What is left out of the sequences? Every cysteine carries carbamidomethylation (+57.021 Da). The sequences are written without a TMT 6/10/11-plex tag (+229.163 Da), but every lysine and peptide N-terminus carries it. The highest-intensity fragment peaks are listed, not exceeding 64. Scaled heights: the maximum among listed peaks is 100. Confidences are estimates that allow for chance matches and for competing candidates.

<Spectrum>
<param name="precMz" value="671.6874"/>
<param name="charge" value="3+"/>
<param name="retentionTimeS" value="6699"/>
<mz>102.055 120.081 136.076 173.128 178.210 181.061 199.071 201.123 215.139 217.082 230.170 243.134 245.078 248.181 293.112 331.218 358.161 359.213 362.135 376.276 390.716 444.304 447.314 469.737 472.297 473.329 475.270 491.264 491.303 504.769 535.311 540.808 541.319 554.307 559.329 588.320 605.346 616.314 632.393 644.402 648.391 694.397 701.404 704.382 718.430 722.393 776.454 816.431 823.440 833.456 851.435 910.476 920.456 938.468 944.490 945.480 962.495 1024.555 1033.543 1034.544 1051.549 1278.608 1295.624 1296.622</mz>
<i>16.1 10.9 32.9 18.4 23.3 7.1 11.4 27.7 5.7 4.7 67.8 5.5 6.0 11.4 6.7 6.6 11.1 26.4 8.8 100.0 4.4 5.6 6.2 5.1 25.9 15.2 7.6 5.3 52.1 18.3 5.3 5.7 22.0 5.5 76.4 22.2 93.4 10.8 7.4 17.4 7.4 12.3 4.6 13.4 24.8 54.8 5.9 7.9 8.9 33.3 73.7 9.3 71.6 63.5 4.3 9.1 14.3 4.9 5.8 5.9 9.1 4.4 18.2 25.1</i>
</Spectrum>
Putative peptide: ELSYESLEDLNDK (secure, 99%)
Formula: C82[13C]8H143N17[15N]2O32 | Precursor error: +2.4 ppm | Matched intensity: 85% | Bond coverage: 12 of 12 | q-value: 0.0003 | Source protein: Complement C5 (C5, A0ABI7X0N2)
Peak assignments: 376.276 (y1+) | 491.303 (y2+) | 605.346 (y3+) | 718.430 (y4+) | 833.456 (y5+) | 962.495 (y6+) | 359.213 (b1+) | 472.297 (b2+) | 559.329 (b3+) | 722.393 (b4+) | 851.435 (b5+) | 938.468 (b6+) | 1051.549 (b7+) | 1295.624 (b9+) | 588.320 (y3-NH3+) | 701.404 (y4-NH3+) | 816.431 (y5-NH3+) | 944.490 (y6-H2O+) | 945.480 (y6-NH3+) | 541.319 (b3-H2O+) | 704.382 (b4-H2O+) | 920.456 (b6-H2O+) | 1033.543 (b7-H2O+) | 331.218 (a1+) | 444.304 (a2+) | 694.397 (a4+) | 823.440 (a5+) | 910.476 (a6+) | 173.128 (int. LS-CO) | 199.071 (int. ES-H2O) | 201.123 (int. LS) | 215.139 (int. LE-CO) | 217.082 (int. ES) | 243.134 (int. LE) | 245.078 (int. ED) | 293.112 (int. YE) | 358.161 (int. LED) | 102.055 (imm. E) | 136.076 (imm. Y) | 230.170 (cleaved tag) | 1034.544 (b7-H2O+ isotope) | 1296.622 (b9+ isotope)

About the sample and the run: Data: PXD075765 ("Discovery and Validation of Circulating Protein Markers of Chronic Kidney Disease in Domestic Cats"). Species of origin: Felis catus. Protein cleavage by trypsin. Source instrument: Orbitrap Fusion Lumos.